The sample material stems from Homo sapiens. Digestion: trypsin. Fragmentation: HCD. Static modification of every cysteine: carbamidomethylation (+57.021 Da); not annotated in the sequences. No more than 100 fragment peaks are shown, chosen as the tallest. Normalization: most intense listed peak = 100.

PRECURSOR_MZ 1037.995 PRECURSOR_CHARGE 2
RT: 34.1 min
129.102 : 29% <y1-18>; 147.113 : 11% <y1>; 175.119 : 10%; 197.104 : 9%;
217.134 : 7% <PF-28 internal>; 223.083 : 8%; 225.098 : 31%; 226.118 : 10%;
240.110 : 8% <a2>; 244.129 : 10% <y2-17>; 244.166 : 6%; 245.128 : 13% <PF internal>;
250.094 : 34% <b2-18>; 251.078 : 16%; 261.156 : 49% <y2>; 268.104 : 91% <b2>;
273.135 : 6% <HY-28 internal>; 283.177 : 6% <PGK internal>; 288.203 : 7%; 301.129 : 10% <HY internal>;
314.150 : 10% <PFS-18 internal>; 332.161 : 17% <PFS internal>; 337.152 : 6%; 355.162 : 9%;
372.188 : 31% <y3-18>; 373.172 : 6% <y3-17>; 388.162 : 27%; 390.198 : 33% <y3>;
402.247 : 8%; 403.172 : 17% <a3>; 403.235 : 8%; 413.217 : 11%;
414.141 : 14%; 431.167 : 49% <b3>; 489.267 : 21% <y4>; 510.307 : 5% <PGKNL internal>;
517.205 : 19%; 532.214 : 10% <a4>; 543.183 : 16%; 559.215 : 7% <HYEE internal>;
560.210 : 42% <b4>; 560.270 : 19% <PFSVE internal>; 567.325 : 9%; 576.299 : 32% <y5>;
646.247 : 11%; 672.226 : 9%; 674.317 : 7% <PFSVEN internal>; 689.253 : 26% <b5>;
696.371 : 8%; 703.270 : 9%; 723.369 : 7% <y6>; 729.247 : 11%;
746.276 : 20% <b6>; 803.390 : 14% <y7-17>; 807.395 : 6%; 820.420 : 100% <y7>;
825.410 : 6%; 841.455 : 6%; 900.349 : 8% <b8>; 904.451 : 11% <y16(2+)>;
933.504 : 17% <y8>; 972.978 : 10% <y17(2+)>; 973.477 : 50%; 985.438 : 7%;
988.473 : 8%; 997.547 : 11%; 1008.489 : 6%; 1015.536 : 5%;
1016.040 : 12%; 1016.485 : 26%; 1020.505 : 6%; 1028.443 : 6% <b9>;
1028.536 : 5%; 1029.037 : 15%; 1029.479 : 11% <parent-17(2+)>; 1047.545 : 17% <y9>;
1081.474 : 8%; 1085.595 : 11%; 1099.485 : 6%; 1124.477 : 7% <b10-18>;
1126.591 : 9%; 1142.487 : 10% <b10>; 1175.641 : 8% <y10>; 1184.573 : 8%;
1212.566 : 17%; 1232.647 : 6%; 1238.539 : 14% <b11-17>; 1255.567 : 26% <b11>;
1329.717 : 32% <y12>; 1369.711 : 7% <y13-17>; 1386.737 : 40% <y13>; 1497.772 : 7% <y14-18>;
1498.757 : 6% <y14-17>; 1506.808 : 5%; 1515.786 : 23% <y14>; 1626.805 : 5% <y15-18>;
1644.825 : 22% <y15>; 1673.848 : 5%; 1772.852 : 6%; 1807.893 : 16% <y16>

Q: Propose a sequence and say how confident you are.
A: [Carbamyl]-SHYEEGPGKNLPFSVENK 99%

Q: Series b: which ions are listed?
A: b2, b3, b4, b5, b6, b8, b9, b10 and b11.

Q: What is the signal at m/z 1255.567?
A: m/z 1255.567 is b11: the first 11 residues (SHYEEGPGKNL), charge 1+.

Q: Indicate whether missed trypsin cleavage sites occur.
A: Missed after K9; count 1.